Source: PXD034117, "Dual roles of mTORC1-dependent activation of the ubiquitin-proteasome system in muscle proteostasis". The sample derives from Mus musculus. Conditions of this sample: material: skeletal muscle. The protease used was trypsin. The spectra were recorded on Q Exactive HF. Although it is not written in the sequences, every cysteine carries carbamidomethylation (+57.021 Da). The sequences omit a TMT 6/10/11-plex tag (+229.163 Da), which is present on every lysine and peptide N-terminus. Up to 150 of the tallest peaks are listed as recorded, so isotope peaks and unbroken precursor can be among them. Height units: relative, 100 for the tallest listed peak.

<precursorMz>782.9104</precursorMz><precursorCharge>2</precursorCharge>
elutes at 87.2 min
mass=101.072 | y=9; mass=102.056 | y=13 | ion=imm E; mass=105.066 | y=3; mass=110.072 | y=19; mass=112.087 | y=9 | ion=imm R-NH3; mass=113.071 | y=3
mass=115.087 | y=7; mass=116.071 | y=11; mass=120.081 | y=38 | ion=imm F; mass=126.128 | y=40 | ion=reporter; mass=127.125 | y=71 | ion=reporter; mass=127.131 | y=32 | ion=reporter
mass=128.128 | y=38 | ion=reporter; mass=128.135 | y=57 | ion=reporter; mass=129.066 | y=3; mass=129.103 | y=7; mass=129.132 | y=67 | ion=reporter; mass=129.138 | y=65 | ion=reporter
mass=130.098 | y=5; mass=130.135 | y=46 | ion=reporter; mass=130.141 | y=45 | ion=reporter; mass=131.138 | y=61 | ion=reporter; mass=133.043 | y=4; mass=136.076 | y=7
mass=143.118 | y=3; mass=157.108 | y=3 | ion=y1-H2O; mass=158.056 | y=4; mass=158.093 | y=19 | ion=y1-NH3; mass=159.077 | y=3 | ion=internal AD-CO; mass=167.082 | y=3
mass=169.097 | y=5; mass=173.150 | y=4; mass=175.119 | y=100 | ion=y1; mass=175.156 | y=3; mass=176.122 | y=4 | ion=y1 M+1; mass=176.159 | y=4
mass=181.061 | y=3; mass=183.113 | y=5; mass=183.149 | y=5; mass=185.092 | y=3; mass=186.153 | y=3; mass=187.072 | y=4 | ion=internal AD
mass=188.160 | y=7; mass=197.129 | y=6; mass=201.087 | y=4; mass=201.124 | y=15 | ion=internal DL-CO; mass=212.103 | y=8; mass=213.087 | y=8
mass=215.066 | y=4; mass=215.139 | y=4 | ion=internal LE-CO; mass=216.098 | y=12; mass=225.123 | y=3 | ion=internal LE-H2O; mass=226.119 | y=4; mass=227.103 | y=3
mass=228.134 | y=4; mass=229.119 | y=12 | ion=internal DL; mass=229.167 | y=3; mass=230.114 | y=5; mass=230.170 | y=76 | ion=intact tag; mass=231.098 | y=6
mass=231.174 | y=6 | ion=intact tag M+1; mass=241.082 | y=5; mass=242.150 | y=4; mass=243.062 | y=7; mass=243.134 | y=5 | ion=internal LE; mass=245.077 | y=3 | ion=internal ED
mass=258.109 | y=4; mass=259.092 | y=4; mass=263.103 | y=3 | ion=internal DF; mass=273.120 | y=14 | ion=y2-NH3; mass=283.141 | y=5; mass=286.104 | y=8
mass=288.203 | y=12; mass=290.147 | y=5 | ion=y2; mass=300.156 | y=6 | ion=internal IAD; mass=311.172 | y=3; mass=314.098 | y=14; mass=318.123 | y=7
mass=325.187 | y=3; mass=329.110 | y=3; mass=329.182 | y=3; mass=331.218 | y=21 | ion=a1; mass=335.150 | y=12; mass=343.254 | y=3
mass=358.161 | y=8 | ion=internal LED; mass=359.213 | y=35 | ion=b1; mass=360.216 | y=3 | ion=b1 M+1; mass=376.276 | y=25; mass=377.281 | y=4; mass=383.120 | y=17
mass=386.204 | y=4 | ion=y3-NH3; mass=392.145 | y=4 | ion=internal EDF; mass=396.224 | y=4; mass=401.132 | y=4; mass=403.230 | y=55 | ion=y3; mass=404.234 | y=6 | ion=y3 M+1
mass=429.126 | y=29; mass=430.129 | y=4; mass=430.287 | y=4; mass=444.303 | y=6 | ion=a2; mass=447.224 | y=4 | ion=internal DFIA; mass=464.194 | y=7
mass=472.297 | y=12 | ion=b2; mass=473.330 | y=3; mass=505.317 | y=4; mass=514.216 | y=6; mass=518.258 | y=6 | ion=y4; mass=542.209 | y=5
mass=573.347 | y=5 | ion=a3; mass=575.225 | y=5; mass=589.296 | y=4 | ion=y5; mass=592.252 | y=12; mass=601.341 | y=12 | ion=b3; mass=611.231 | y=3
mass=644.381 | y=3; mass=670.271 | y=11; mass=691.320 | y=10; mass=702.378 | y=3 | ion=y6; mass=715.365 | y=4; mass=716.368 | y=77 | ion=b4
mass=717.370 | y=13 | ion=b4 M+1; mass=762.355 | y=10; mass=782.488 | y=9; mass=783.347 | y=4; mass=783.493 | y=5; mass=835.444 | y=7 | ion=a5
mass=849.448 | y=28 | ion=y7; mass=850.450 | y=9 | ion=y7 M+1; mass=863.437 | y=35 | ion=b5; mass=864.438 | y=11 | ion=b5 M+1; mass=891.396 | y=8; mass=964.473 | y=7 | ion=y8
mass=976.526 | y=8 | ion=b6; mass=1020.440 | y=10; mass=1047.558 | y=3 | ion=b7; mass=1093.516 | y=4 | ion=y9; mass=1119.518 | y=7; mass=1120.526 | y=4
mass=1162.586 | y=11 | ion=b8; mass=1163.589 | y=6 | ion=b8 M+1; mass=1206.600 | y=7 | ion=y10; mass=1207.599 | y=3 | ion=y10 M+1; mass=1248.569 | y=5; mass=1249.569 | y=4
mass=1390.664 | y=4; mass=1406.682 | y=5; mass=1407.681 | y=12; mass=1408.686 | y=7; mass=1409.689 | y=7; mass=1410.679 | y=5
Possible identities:
1. ELEDFIADLDR: confident
Modified residues: only the fixed ones
Molecular formula: C66[13C]4H110N15[15N]O24
Monoisotopic mass: 1563.7983 Da
Cleavages seen: 10 of 10
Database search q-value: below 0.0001
Protein: Regulator of cell cycle RGCC (Rgcc, Q9DBX1)
Position in protein: 122-132
Order taken from the database: none